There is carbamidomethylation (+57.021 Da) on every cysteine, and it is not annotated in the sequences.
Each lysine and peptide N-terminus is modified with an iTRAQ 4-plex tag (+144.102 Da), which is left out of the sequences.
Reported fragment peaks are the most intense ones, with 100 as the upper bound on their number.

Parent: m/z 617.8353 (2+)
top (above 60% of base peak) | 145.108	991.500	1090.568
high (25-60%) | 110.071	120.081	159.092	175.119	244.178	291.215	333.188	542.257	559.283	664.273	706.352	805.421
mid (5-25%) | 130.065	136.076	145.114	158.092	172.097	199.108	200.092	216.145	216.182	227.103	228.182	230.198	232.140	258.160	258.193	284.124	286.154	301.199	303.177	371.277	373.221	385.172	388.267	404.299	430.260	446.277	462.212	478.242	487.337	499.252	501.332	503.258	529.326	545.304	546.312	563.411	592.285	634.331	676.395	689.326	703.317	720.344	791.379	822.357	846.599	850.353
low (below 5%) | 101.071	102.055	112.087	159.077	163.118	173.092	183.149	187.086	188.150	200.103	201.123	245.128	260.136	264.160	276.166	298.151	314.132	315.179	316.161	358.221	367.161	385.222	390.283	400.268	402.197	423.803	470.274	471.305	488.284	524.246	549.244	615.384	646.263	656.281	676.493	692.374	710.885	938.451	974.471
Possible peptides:
* VWVFPEGTR (99%)
Modifications: only the fixed ones
Formula: C56[13C]3H87N14[15N]O14
Calculated mass: 1233.6628 Da
Intensity explained: 53%
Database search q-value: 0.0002
From protein: 1-acyl-sn-glycerol-3-phosphate acyltransferase alpha (Agpat1, O35083)
Peaks accounted for: 991.500 is y8, 145.108 is intact tag, 120.081 is immonium F, 706.352 is y6, 805.421 is y7, 175.119 is y1, 559.283 is y5, 333.188 is y3, 159.092 is immonium W, 542.257 is y5-NH3, 244.178 is b1, 529.326 is b3, 430.260 is b2, 286.154 is internal WV, 216.182 is a1, 689.326 is y6-NH3, 158.092 is y1-NH3, 227.103 is internal PE, 258.160 is internal WV-CO, 501.332 is a3, 284.124 is internal PEG, 676.395 is b4, 199.108 is internal PE-CO, 385.172 is internal PEGT, 316.161 is y3-NH3, 102.055 is immonium E, 974.471 is y8-NH3, 315.179 is y3-H2O, 159.077 is internal GT, 112.087 is immonium R-NH3, 245.128 is internal FP, 276.166 is y2

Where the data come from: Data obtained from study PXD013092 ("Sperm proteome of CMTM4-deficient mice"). The sample material stems from Mus musculus. The sample: material: sperm; itraq mix: Cmtm4 knockout and wild type. Enzyme: trypsin. Instrument | Q Exactive.